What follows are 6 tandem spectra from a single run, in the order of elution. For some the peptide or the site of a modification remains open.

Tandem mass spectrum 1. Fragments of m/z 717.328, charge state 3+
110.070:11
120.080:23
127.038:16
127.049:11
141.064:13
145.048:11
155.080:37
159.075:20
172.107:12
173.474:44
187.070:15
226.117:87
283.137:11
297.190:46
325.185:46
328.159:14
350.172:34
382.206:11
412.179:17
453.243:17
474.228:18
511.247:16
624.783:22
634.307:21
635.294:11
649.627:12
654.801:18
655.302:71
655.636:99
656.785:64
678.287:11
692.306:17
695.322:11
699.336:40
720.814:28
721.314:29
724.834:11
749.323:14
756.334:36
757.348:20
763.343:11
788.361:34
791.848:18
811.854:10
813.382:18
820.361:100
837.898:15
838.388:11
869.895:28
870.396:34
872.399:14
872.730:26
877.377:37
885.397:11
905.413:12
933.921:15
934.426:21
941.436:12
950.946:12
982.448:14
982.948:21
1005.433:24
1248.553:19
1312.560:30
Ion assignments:
474.228  y4
678.287  y6
749.323  y7
820.361  y8
877.377  y9
1005.433  y10
1312.560  y13
656.785  y13(2+)
692.306  y14(2+)
720.814  y15(2+)
756.334  y16(2+)
791.848  y17(2+)
869.895  y19(2+)
905.413  y20(2+)
933.921  y21(2+)
982.448  y22(2+)
655.302  y22(3+)
187.070  b2
412.179  b5
511.247  b6
838.388  b11
813.382  y9-64
941.436  y10-64
624.783  y13-64(2+)
811.854  y18-17(2+)
837.898  y19-64(2+)
159.075  a2
226.117  int PGA
325.185  int PGAV
328.159  int QGAA
382.206  int PGAVG
453.243  int PGAVGA
110.070  immonium H
655.636  y22(3+) 13C
721.314  y15(2+) 13C
870.396  y19(2+) 13C
934.426  y21(2+) 13C
982.948  y22(2+) 13C
Suggested sequence: GEPGAVGAAGAP[+15.9949]GHQGAAGM[+15.9949]P[+15.9949]GER (confidence 75%)
Precursor neutral mass: 2148.962 Da

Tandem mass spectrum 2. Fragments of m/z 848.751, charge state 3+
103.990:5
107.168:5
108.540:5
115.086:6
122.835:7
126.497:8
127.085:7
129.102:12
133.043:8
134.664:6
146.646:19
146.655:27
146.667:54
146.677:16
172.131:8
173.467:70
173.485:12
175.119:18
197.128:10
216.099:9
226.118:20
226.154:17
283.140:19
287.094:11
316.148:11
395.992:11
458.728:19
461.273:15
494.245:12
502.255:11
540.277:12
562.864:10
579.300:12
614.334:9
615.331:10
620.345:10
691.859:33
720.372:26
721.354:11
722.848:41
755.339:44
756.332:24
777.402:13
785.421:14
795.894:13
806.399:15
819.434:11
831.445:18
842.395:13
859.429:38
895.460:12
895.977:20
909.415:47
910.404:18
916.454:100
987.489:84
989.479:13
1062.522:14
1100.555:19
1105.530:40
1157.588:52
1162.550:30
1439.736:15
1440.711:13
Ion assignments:
175.119  y1
859.429  y8
916.454  y9
458.728  y9(2+)
987.489  y10
494.245  y10(2+)
1100.555  y11
1157.588  y12
579.300  y12(2+)
691.859  y14(2+)
1439.736  y15
720.372  y15(2+)
895.460  y19(2+)
287.094  b3
755.339  b8
909.415  b10
1105.530  b12
1162.550  b13
722.848  b16(2+)
842.395  y8-17
806.399  b18-17(2+)
197.128  int PV
226.118  int PQ
226.154  int PK
283.140  int GPQ
Suggested sequence: [+43.0058]-GDAGPKGEPGPVGPQGLAGPSGEEGKR (confidence 25%)
Precursor neutral mass: 2543.231 Da

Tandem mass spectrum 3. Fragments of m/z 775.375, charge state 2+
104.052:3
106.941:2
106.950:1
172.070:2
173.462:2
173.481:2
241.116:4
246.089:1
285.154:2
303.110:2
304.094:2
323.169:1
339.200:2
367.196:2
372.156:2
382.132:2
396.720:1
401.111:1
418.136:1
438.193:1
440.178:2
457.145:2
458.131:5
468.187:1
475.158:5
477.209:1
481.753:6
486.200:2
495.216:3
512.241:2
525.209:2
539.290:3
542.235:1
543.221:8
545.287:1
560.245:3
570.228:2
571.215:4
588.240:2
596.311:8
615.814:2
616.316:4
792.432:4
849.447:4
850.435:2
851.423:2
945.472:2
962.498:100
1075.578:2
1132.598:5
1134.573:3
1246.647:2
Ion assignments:
539.290  y5
596.311  y6
792.432  y8
396.720  y8(2+)
849.447  y9
962.498  y10
481.753  y10(2+)
1075.578  y11
1132.598  y12
1246.647  y13
304.094  b3
418.136  b4
475.158  b5
588.240  b6
945.472  y10-17
401.111  b4-17
457.145  b5-18
458.131  b5-17
570.228  b6-18
571.215  b6-17
560.245  a6
172.070  int NG
246.089  int MN
285.154  int NGL
303.110  int GMN
367.196  int P[+15.9949]GPV
104.052  immonium M
Suggested sequence: DGMNGLP[+15.9949]GPVGPP[+15.9949]GPR (confidence 65%)
Precursor neutral mass: 1548.735 Da

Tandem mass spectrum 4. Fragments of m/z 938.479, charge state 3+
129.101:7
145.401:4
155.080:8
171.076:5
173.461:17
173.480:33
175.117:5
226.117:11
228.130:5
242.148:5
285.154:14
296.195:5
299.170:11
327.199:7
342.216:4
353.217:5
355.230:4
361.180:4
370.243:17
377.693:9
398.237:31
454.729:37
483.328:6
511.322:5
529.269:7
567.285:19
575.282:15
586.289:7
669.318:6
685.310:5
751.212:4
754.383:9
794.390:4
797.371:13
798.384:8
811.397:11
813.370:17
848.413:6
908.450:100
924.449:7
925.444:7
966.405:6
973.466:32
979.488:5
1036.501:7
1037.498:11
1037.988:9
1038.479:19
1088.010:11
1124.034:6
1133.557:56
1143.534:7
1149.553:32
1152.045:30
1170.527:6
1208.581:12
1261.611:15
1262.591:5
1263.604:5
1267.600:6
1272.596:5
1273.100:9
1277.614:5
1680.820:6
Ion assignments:
175.117  y1
361.180  y3
529.269  y5
586.289  y6
754.383  y8
377.693  y8(2+)
811.397  y9
908.450  y10
454.729  y10(2+)
979.488  y11
1036.501  y12
1133.557  y13
567.285  y13(2+)
1261.611  y15
973.466  y22(2+)
1037.498  y24(2+)
1088.010  y25(2+)
1152.045  y27(2+)
1208.581  y28(2+)
1272.596  y30(2+)
327.199  b4
398.237  b5
511.322  b6
1680.820  b20
1143.534  y27-17(2+)
1263.604  y30-18(2+)
129.101  a2
370.243  a5
483.328  a6
155.080  int PG
171.076  int P[+15.9949]G
226.117  int GAP
228.130  int VGA
242.148  int IGA
299.170  int P[+15.9949]GK
355.230  int IGAI
1273.100  y30(2+) 13C
Suggested sequence: GVIGAIGATGAP[+15.9949]GKDGDVGAPGAPGPAGPAGER (confidence 60%); GVIGAIGATGAPGKDGDVGAP[+15.9949]GAPGPAGPAGER (confidence 5%)
Localization is not certain.
Precursor neutral mass: 2812.415 Da

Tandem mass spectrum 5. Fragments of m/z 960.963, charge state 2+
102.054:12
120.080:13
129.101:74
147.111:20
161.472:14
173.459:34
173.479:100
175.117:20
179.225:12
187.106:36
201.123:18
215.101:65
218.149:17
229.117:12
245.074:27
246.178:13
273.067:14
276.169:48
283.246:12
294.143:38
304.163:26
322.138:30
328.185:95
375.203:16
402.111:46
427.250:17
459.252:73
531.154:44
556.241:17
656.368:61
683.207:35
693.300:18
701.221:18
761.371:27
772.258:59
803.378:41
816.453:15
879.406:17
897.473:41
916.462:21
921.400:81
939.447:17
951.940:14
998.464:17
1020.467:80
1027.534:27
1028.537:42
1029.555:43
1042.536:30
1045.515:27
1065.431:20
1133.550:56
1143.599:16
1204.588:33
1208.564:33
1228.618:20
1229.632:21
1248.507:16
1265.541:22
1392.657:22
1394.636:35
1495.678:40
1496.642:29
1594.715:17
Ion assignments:
147.111  y1
246.178  y2
656.368  y7
1042.536  y11
1228.618  y12
322.138  b2
556.241  b4
693.300  b5
1065.431  b8
1265.541  b10
129.101  y1-18
879.406  b16-17(2+)
294.143  a2
951.940  prec-18(2+)
120.080  immonium F
Suggested sequence: [+57.0215]-TYFSHWADLSPGGAQVK (confidence 35%); TYFSH[+57.0215]WADLSPGGAQVK (confidence 5%)
Localization is not certain.
Precursor neutral mass: 1919.911 Da

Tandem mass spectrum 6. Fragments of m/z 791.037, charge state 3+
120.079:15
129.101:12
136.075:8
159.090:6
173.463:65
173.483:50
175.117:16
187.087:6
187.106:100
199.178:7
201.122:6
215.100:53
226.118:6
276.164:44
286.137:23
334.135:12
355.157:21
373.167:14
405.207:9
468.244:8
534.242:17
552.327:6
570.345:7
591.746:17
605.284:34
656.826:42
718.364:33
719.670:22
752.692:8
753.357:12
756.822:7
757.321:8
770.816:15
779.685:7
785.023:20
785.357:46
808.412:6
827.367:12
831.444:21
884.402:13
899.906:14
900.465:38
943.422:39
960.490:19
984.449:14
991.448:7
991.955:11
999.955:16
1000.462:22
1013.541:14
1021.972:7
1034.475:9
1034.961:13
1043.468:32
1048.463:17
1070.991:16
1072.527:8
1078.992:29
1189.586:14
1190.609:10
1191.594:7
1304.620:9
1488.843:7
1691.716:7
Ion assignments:
175.117  y1
276.164  y2
405.207  y3
534.242  y4
605.284  y5
718.364  y6
831.444  y7
960.490  y8
1189.586  y10
899.906  y15(2+)
943.422  y16(2+)
999.955  y17(2+)
1043.468  y18(2+)
1078.992  y19(2+)
215.100  b2
286.137  b3
373.167  b4
991.448  y17-17(2+)
1034.475  y18-18(2+)
1034.961  y18-17(2+)
355.157  b4-18
468.244  b5-18
187.106  a2
785.023  prec-18(3+)
785.357  prec-17(3+)
201.122  int SL
991.955  y17-17(2+) 13C
1000.462  y17(2+) 13C
Suggested sequence: DVASLSSQLQDTQELLAEETR with a calcium ion in place of two protons (+37.947 Da) (unlocalised) (confidence 90%)
Protein: Myosin-11-like isoform X1 (ROHU_015601, A0A498NNZ3); Precursor neutral mass: 2370.089 Da

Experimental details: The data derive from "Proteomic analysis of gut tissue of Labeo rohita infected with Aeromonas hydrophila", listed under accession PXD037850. organism=Labeo rohita. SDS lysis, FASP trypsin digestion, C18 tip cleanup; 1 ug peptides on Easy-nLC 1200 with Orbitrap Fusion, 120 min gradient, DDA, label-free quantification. Sample conditions: material: intestine tissue; treatment: vehicle (PBS injection); time: 48 hours post infection. The digestion used trypsin. The spectra come from Orbitrap Fusion, and fragmentation was by HCD.